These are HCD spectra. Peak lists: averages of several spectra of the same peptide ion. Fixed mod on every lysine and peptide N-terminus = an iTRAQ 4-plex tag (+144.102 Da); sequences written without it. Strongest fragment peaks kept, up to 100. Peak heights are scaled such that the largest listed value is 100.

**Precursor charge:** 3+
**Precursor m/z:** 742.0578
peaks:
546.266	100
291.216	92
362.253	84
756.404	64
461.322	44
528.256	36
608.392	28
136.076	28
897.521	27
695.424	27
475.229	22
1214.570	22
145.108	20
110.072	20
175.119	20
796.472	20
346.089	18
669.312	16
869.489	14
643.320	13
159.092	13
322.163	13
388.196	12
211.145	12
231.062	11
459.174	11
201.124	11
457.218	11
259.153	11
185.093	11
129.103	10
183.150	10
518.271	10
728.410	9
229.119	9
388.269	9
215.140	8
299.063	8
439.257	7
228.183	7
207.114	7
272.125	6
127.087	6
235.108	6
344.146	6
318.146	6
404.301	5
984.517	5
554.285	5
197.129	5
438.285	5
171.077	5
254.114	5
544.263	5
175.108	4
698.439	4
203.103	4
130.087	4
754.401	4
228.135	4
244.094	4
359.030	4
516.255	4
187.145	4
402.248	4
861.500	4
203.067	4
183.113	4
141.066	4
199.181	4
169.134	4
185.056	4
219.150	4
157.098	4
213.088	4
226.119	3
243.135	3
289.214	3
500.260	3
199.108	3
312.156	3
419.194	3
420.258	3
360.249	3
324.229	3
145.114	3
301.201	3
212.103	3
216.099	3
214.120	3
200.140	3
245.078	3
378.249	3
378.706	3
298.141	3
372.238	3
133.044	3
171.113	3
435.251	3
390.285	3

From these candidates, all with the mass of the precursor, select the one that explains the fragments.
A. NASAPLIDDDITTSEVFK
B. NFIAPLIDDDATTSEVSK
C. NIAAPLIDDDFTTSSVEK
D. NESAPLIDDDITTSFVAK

Option D, NESAPLIDDDITTSFVAK.

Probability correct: 0.99
Fragment annotation:
145.108	cleaved tag
171.113	VA internal
175.108	TT-28 internal
183.150	PL-28 internal
185.093	TT-18 internal
187.145	IT-28 internal
197.129	IT-18 internal
201.124	ID-28 internal
203.067	DD-28 internal
203.103	TT internal
207.114	SF-28 internal
211.145	PL internal
215.140	IT internal
229.119	ID internal
231.062	DD internal
235.108	SF internal
259.153	b1
291.216	y1
324.229	PLI internal
344.146	IDD internal
346.089	DDD internal
362.253	y2
388.196	b2
439.257	PLID internal
457.218	b3-18
459.174	IDDD internal
461.322	y3
475.229	b3
518.271	a4
528.256	b4-18
546.266	b4
554.285	PLIDD internal
608.392	y4
643.320	b5
669.312	PLIDDD internal
695.424	y5
728.410	a6
756.404	b6
796.472	y6
869.489	b7
897.521	y7
984.517	b8
1214.570	b10